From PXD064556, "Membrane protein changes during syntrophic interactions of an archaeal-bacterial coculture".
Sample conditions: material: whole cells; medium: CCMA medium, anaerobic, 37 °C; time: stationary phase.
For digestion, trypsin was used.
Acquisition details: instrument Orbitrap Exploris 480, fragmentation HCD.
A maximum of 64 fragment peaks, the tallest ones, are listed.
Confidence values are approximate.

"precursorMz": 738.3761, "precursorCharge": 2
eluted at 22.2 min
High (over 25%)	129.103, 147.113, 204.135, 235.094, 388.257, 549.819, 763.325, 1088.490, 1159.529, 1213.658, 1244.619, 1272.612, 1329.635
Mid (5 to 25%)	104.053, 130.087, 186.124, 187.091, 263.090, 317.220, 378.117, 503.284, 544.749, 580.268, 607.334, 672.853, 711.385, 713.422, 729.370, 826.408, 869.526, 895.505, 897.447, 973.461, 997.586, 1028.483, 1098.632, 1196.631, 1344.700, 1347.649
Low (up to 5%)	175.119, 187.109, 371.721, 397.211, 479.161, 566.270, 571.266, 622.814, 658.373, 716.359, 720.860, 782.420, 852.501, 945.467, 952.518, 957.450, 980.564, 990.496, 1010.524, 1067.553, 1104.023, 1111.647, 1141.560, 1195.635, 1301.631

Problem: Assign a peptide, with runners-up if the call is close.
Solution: MMDTQRPLDALGK
Conf.: 99%

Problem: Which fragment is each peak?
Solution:
104.05,imm(M)
129.10,y1-H2O
130.09,y1-NH3
147.11,y1
186.12,y2-H2O
187.11,y2-NH3
204.14,y2
235.09,a2
263.09,b2
317.22,y3
378.12,b3
388.26,y4
397.21,int. PLDA
479.16,b4
503.28,y5
544.75,b9(2+)
549.82,y10(2+)
571.27,b10-H2O(2+)
580.27,b10(2+)
607.33,y11(2+)
672.85,y12(2+)
713.42,y7
729.37,precursor-H2O(2+)
763.33,b6
852.50,y8-NH3
869.53,y8
945.47,a8
973.46,b8
980.56,y9-NH3
997.59,y9
1088.49,b9
1098.63,y10
1159.53,b10
1196.63,y11-NH3
1213.66,y11
1244.62,a11
1272.61,b11
1301.63,a12
1329.64,b12
1344.70,y12

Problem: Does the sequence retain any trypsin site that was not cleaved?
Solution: Missed cleavages: none.

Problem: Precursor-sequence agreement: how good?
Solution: Using the theoretical m/z of 738.3709, one obtains an error of +7.1 ppm.

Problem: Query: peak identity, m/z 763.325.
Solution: What appears at m/z 763.325 is b6, namely the first 6 residues (MMDTQR), charge 1+.